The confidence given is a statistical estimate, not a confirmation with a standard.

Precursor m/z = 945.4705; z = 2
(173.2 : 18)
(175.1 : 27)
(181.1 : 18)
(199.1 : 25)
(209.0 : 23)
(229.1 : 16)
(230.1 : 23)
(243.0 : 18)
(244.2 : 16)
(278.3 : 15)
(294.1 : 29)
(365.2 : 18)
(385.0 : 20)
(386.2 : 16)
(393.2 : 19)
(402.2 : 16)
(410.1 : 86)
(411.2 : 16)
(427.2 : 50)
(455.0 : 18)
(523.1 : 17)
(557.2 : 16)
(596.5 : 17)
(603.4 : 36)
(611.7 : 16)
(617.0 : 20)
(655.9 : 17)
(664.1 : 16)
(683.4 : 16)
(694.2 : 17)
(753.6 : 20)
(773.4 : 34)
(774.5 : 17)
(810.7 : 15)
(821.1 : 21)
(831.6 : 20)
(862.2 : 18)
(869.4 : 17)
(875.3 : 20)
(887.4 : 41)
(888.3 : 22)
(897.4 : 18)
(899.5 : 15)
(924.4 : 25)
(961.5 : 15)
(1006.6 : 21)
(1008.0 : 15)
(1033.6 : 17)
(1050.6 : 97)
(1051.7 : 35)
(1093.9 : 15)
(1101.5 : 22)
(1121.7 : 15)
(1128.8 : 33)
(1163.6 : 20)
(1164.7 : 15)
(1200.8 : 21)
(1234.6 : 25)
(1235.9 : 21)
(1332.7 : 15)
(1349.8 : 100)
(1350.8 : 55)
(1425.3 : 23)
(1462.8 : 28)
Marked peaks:
mz,ion
175.1,y1+
603.4,y5+
773.4,y7+
887.4,y8+
1050.6,y9+
1163.6,y10+
1234.6,y11+
1349.8,y12+
1462.8,y13+
230.1,b2+
869.4,y8-H2O+
410.1,b4-H2O+
774.5,y7+ isotope
888.3,y8+ isotope
1051.7,y9+ isotope
1164.7,y10+ isotope
1350.8,y12+ isotope
Rank 1: DNPTIDALYNGILNSNR 0.99
Modified residues: none; Formula: C80H128N24O29; Precursor error: -0.8 ppm; Protein: Hydrogenase, Fe-only (Ccel_2303, B8I4Y6); Residues: 537-553; Taxon: Ruminiclostridium cellulolyticum; Cleavage: one end was not made by the enzyme; Residues whose order the peaks leave open: D1-N2, P3-T4, G11-I12, L13-N16

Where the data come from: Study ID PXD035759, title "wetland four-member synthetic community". A four-species synthetic wetland community (cellulolytic fermenter, sulfate reducer, hydrogenotrophic and acetoclastic methanogens) was grown on cellulose for 7 days, with or without daily sulfate addition, to study cross-feeding and the response to sulfate intrusion. Sample details: organism: Ruminiclostridium cellulolyticum + Desulfovibrio vulgaris + Methanospirillum hungatei + Methanosaeta concilii; strain: H10 + Hildenborough + JF-1 + GP6; material: cells (quad-culture cell pellet); medium: modified VM medium with 10 g/L cellulose. Enzyme: trypsin. Instrument: LTQ Orbitrap Elite, HCD. Expect fragment mass errors of up to 0.5 m/z.